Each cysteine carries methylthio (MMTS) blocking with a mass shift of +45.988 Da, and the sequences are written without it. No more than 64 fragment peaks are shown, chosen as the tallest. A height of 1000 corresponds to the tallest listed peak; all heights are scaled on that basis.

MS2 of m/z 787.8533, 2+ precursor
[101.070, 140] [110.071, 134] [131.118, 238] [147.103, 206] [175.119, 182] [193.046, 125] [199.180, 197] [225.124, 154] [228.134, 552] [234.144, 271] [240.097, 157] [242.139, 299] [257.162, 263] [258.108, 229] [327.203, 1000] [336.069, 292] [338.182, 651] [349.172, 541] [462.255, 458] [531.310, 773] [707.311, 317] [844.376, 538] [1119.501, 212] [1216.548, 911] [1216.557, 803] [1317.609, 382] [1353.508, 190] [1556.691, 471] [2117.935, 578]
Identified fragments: y1 (175.119); y6 (707.311); y7 (844.376); y9 (1119.501); y10 (1216.557); y11 (1317.609); b2 (258.108); b2-H2O (240.097); imm. Q (101.070); imm. H (110.071)
Best match: EQTPFQHEQGMSR
Probability: 0.99
Modifications: none
Molecular formula: C65H99N21O23S
Calculated mass: 1573.6943 Da
Error: -1.5 ppm
Share of listed intensity explained: 27%
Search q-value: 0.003
Cleavage: one end was not made by the enzyme

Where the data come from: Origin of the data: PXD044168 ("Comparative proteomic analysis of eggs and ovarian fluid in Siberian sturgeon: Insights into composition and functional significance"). The sample was obtained from Acipenser baerii. The protease here was trypsin. What were the spectra measured on? Orbitrap Exploris 480.